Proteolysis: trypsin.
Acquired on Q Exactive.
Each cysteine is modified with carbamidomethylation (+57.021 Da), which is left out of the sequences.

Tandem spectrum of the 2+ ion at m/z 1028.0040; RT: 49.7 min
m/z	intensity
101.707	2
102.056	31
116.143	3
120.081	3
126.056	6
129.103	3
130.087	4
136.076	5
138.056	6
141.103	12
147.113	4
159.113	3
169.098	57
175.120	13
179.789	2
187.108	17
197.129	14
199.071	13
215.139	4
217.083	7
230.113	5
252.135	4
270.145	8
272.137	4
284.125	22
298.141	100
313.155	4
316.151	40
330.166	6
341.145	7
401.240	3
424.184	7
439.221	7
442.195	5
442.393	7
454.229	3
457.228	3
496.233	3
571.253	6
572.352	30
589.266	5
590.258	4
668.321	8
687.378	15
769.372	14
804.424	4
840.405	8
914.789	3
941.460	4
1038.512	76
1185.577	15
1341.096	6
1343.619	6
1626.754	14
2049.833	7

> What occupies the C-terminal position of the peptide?
It is lysine (K).

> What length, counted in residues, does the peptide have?
It contains 19 residues.

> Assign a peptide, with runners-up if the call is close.
VSEIPADGTFPTATTQYEK (99%)

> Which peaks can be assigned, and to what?
b3-18 = 298.141, y9 = 1038.512, b2-18 = 169.098, b3 = 316.151, immonium E = 102.056, PAD internal = 284.125, b2 = 187.108, y10 = 1185.577, b8 = 769.372, y15 = 1626.754, SE-18 internal = 199.071, y7 = 840.405, y5 = 668.321, PTA internal = 270.145, SE internal = 217.083, y3 = 439.221, PADG internal = 341.145, SEI internal = 330.166, TQ internal = 230.113, PADGT internal = 442.195, PADGTF internal = 589.266, immonium Y = 136.076, y8 = 941.460, PTA-18 internal = 252.135, y1-17 = 130.087, y1 = 147.113, a2 = 159.113, immonium F = 120.081, y1-18 = 129.103